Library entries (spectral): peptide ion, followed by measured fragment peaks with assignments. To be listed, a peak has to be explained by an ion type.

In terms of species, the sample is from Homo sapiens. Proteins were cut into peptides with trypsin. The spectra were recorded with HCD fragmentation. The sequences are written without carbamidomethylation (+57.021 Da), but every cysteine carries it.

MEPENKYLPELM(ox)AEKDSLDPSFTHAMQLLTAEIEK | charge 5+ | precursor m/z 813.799
(341.146,867) <internal PEN>; (389.240,1066) <y3>; (469.241,1580) <internal PENK>; (518.283,842) <y4>; (589.320,1691) <y5>;
(605.983,1153) <y16^3+>; (632.304,1119) <internal PENKY>; (690.367,6097) <y6>; (745.389,3777) <internal PENKYL>; (803.453,3150) <y7>;
(859.944,834) <y15^2+>; (892.387,1227) <b7>; (899.467,825) <y16-H2O^2+>; (907.779,790) <y24^3+>; (908.470,10000) <y16^2+>;
(916.538,1711) <y8>; (945.473,1017) <y25^3+>; (965.984,1311) <y17^2+>; (1005.472,1990) <b8>; (1020.837,3589) <y27^3+>;
(1044.595,1455) <y9>; (1050.480,780) <b27^3+>; (1058.532,745) <y28^3+>; (1112.887,729) <y29^3+>; (1123.556,783) <y20^2+>;
(1125.521,1332) <b19^2+>; (1175.636,2361) <y10>; (1383.734,689) <y12>
Reliability: secure

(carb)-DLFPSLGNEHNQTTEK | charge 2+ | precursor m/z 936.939
(129.102,184) <y1-H2O>; (147.113,432) <y1>; (244.130,556) <a2>; (272.124,6704) <b2>; (276.156,297) <y2>;
(377.201,494) <y3>; (391.197,504) <a3>; (419.191,2229) <b3>; (478.251,387) <y4>; (635.809,347) <y11^2+>;
(636.305,351) <y11^2+ iso1>; (679.320,316) <y12^2+>; (679.822,326) <y12^2+ iso1>; (718.842,856) <y13-H2O^2+>; (719.337,980) <y13-NH3^2+>;
(720.357,615) <y6>; (727.847,10000) <y13^2+>; (792.378,350) <y14-H2O^2+>; (792.872,399) <y14-NH3^2+>; (801.380,1787) <y14^2+>;
(857.410,574) <y7>; (857.921,961) <y15^2+>; (858.425,1108) <y15^2+ iso1>; (928.427,1371) <p-NH3^2+>; (986.451,350) <y8>;
(1100.500,396) <y9>; (1157.516,2598) <y10>; (1270.605,718) <y11>; (1357.644,712) <y12>; (1436.685,571) <y13-H2O>;
(1437.667,626) <y13-NH3>; (1454.687,6416) <y13>
Reliability: secure

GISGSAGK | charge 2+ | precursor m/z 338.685
(129.102,953) <y1-H2O>; (130.087,326) <y1-NH3>; (143.118,10000) <a2>; (145.061,240) <internal SG>; (147.113,512) <y1>;
(171.113,1181) <b2>; (186.124,637) <y2-H2O>; (187.108,115) <y2-NH3>; (204.134,1912) <y2>; (214.082,643) <internal SGS-H2O>;
(232.092,343) <internal SGS>; (275.171,1096) <y3>; (344.192,106) <y4-H2O>; (362.203,787) <y4>; (419.224,870) <y5>;
(488.247,559) <y6-H2O>; (506.257,8765) <y6>
Reliability: secure

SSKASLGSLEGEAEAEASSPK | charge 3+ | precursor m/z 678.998
(102.055,5210) <imm. E>; (129.102,10000) <y1-H2O>; (130.086,1685) <y1-NH3>; (147.113,2844) <y1>; (157.097,720) <y3-H2O^2+>;
(226.155,1887) <y2-H2O>; (244.165,6084) <y2>; (258.109,878) <internal GEA>; (272.124,1201) <internal AEA>; (331.197,2949) <y3>;
(356.195,848) <b4-H2O>; (418.230,1349) <y4>; (489.267,2632) <y5>; (556.305,725) <b6-H2O>; (574.324,779) <b6>;
(618.309,2563) <y6>; (689.346,4468) <y7>; (700.362,1915) <b8-H2O>; (718.373,2505) <b8>; (800.372,813) <y8-H2O>;
(818.391,2922) <y8>; (831.458,923) <b9>; (889.426,3433) <y9>; (1075.489,2233) <y11>
Reliability: secure